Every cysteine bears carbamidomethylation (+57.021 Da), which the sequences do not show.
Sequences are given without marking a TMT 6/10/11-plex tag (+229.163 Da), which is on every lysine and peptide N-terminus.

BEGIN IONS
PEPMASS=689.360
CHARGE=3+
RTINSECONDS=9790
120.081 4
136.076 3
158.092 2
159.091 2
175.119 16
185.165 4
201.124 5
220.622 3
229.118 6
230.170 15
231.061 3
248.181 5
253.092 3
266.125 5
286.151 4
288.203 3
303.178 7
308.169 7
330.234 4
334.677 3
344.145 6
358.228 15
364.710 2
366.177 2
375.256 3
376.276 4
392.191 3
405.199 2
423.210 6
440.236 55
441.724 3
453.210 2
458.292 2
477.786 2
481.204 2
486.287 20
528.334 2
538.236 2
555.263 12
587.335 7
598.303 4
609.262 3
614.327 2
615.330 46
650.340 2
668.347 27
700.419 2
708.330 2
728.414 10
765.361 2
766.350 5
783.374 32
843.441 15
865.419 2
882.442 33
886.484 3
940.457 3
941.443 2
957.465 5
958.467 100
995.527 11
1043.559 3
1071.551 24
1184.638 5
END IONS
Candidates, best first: {"QQELDDLLVDLDHQR": "99%"}
Modifications: only the fixed ones
Chemical formula: C85[13C]4H145N24[15N]O31
Monoisotopic mass: 2065.0643 Da
Intensity explained: 90%
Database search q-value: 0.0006
Neutral mass: 2065.058 Da
Cleavage: one end was not made by the enzyme
Matched peaks: 158.092 (y1-NH3); 175.119 (y1); 201.124 (internal LD-CO); 220.622 (y3^2); 229.118 (internal LD); 230.170 (tag ion); 231.061 (internal DD); 253.092 (internal DH); 266.125 (internal HQ); 286.151 (y2-NH3); 303.178 (y2); 330.234 (a1); 334.677 (y5^2); 344.145 (internal LDD); 358.228 (b1); 366.177 (internal LDH); 392.191 (y6^2); 423.210 (y3-NH3); 440.236 (y3); 441.724 (y7^2); 458.292 (a2); 481.204 (internal DLDH); 486.287 (b2); 538.236 (y4-NH3); 555.263 (y4); 587.335 (a3); 598.303 (b3-NH3); 615.330 (b3); 650.340 (y5-H2O); 668.347 (y5); 700.419 (a4); 728.414 (b4); 765.361 (y6-H2O); 766.350 (y6-NH3); 783.374 (y6); 843.441 (b5); 865.419 (y7-NH3); 882.442 (y7); 940.457 (b6-H2O); 941.443 (b6-NH3); 958.467 (b6); 995.527 (y8); 1043.559 (a7); 1071.551 (b7); 1184.638 (b8)

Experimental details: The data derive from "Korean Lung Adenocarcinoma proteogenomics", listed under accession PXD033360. Sample from Homo sapiens. Conditions of this sample: material: lung tissue; clinical group: never-smoker lung adenocarcinoma without EGFR or ALK alteration; extract: tryptic peptides, high-pH reversed-phase fraction, global proteome; fraction: 15. Protease: trypsin. Fragmentation by HCD; spectra measured on Q Exactive.